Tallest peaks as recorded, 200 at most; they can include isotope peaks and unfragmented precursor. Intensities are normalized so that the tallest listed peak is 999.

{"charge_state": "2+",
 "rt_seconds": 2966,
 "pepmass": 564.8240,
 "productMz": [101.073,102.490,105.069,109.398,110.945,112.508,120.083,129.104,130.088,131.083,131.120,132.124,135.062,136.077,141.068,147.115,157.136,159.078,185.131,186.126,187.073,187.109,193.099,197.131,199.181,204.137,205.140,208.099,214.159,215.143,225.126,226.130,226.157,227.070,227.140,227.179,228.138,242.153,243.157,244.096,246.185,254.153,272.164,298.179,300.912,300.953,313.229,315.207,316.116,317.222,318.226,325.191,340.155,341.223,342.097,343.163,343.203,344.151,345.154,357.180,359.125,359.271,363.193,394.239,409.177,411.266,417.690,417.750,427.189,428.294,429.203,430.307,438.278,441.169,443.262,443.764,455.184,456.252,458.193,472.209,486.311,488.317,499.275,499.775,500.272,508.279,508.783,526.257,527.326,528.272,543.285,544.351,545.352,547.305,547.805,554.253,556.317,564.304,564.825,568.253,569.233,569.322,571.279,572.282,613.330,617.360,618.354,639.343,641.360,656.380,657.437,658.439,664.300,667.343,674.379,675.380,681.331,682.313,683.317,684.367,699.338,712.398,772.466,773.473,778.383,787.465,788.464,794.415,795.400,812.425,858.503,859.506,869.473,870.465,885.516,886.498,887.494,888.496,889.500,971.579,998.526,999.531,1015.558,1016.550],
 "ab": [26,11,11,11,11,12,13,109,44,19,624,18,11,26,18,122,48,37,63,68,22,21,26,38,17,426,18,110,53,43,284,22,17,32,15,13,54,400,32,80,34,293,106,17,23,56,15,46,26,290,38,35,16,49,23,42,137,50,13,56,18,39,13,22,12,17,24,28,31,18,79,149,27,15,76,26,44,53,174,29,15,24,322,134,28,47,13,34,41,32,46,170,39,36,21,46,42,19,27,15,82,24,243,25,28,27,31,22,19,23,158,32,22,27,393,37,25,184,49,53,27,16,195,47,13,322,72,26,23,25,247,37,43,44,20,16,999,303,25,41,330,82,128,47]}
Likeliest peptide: LQDDLNLLGK
Confidence in the match: near certain
Mods: none; Calculated monoisotopic mass: 1127.6186 Da; Share of listed intensity explained: 57%; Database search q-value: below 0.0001; Observed mass: 1127.633 Da
What each peak is:
ion	m/z
imm Q	101.073
y1-H2O	129.104
y1-NH3	130.088
y1	147.115
y2-H2O	186.126
y2-NH3	187.109
LL-CO internal	199.181
y2	204.137
y2 M+1	205.140
a2	214.159
b2-NH3	225.126
b2-NH3 M+1	226.130
LL internal	227.179
LN internal	228.138
b2	242.153
b2 M+1	243.157
QD internal	244.096
y3	317.222
y3 M+1	318.226
b3-NH3	340.155
LNL internal	341.223
DLN internal	343.163
DDL internal	344.151
DDL internal M+1	345.154
b3	357.180
QDD internal	359.125
y4	430.307
b4-NH3	455.184
DLNL internal	456.252
DDLN internal	458.193
b4	472.209
y9-H2O²⁺	499.275
y9-H2O²⁺ M+1	499.775
y9²⁺	508.279
y9²⁺ M+1	508.783
y5-NH3	527.326
y5	544.351
y5 M+1	545.352
precursor²⁺	564.825
y6	657.437
y6 M+1	658.439
b6-H2O	681.331
b6-NH3	682.313
b6-NH3 M+1	683.317
b6	699.338
y7	772.466
y7 M+1	773.473
b7-H2O	794.415
b7-NH3	795.400
b7	812.425
y8-NH3	870.465
y8	887.494
y8 M+1	888.496
y8 M+2	889.500
y9-NH3	998.526
y9-NH3 M+1	999.531
y9	1015.558
Probable co-eluting peptide: GTLAIGEELVK/2 at m/z 565.33, with b2 159.078, y2 246.185, b3 272.164, b4 343.203, y3 359.271, y4 488.317, y5 617.360, y6 674.379, y7 787.465, y8 858.503

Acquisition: Sample details: material: bacterial cells; medium: meat simulation medium; time: exponential growth phase. The digesting enzyme was trypsin. Recorded with HCD fragmentation (instrument: Q Exactive HF-X).